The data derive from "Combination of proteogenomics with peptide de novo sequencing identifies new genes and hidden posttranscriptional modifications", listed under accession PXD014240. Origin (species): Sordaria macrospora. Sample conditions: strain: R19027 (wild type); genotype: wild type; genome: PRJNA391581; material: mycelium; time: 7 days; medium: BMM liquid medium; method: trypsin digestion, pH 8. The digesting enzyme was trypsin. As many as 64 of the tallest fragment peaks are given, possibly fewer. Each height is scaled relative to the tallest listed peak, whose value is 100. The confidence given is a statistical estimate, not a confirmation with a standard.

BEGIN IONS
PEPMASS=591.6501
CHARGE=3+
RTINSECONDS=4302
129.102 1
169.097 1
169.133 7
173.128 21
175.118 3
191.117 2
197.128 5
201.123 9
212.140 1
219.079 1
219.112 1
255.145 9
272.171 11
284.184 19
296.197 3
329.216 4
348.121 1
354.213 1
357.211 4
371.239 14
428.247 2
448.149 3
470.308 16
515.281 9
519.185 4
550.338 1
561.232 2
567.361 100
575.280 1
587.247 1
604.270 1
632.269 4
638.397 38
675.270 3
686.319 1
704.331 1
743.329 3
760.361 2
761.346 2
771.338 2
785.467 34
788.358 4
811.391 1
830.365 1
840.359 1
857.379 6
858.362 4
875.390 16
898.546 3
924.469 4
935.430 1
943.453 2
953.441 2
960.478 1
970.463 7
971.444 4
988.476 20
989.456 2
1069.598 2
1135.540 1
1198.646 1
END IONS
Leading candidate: SLGVAM[Oxidation]EGNIFAPVVPR
Confidence in the match: 99%
Other candidates: n/a
Elemental formula: C79H129N21O23S | Share of listed intensity explained: 90% | Cleavages seen: 14 of 16 | Species: Sordaria macrospora | Observed mass: 1771.928 Da
Annotation: y1 (175.12) | y2 (272.17) | y3 (371.24) | y4 (470.31) | y5 (567.36) | y5++ (284.18) | y6 (638.40) | y7 (785.47) | y8 (898.55) | y10 (1069.60) | y11 (1198.65) | b2 (201.12) | b4 (357.21) | b5 (428.25) | b6 (575.28) | b7 (704.33) | b8 (761.35) | b9 (875.39) | b10 (988.48) | b11 (1135.54) | y2-NH3 (255.15) | y3-NH3 (354.21) | y5-NH3 (550.34) | b7-H2O (686.32) | b8-H2O (743.33) | b9-CH4SO (811.39) | b9-H2O (857.38) | b9-NH3 (858.36) | b10-CH4SO (924.47) | b10-H2O (970.46) | b10-NH3 (971.44) | a2 (173.13) | a4 (329.22) | a10 (960.48) | internal AP (169.10) | internal PV-CO (169.13) | internal FA-CO (191.12) | internal PV (197.13) | internal AM[Oxidation] (219.08) | internal FA (219.11) | internal PVV (296.20) | internal AM[Oxidation]E (348.12) | internal M[Oxidation]EGN (448.15)